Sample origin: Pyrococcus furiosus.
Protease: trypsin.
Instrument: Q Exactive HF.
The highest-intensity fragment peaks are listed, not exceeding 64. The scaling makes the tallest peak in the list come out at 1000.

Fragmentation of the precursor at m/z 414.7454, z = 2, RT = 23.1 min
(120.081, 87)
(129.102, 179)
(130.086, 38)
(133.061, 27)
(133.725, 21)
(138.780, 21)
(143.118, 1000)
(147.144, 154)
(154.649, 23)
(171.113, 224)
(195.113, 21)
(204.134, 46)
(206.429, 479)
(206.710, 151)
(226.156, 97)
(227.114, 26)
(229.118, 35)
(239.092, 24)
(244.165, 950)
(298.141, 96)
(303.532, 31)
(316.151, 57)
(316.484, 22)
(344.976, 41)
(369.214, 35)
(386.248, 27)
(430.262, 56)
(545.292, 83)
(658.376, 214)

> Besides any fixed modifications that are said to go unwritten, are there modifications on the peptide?
Modifications to report: none.

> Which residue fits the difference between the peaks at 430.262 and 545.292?
Here the gap is 115.030, a match for aspartate (D) with its residue mass of 115.027.

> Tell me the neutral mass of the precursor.
(m/z − 1.00728) × 2 = 827.476 Da.

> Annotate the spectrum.
y1-H2O: 129.102
y1-NH3: 130.086
a2: 143.118
b2: 171.113
y2-H2O: 226.156
internal LD: 229.118
y2: 244.165
internal LDS-H2O: 298.141
internal LDS: 316.151
y4: 430.262
y5: 545.292
y6: 658.376

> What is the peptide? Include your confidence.
AVLDSVPK [99%]

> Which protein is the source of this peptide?
Pyruvate/ketoisovalerate oxidoreductases common subunit gamma (PF1773, Q8U044), residues 154 to 161.